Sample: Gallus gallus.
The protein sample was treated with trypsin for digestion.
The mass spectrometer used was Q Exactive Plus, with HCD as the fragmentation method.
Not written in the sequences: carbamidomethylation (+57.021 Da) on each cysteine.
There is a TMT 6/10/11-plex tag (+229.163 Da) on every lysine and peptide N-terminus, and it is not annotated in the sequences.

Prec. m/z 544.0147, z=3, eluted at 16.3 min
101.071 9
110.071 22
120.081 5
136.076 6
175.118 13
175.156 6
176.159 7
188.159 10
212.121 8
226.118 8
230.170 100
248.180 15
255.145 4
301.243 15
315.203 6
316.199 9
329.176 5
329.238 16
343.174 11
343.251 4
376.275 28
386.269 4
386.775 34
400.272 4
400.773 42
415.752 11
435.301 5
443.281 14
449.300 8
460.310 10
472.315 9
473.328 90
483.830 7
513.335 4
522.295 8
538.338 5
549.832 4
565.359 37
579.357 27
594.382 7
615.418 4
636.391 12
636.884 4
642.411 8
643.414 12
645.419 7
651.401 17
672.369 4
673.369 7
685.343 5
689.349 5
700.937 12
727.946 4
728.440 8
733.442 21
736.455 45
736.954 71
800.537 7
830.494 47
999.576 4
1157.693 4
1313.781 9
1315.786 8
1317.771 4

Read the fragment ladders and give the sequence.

The precursor ion (m/z 544.0147, charge 3+) has a neutral mass of 1629.022 Da.

y ladder from the C-terminus, baseline water + proton = 19.018:
y1 376.275: +357.257 = K(+229.16)
y2 473.328: +97.053 = P
y3 636.391: +163.063 = Y
y4 733.442: +97.051 = P
y5 830.494: +97.052 = P
Gap from the last y ion to MH+: 799.54 = a gap, left open

The b-ion series, read from the N-terminus, with a start of 1.007 (one proton):
b1 329.238: +328.231 = V with the terminal +229.16
b2 443.281: +114.043 = N
b3 800.537: +357.256 = K(+229.16)

The peptide VNKPPYPK is the match, with a theoretical mass of 1629.022 Da.

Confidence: secure, 99%
Annotation:
376.28 → y1
473.33 → y2
636.39 → y3
733.44 → y4
830.49 → y5
415.75 → y5²⁺
594.38 → y6²⁺
651.40 → y7²⁺
329.24 → b1
443.28 → b2
800.54 → b3
400.77 → b3²⁺
449.30 → b4²⁺
579.36 → b6²⁺
301.24 → a1
538.34 → p-NH3³⁺
136.08 → imm(Y)
230.17 → tag ion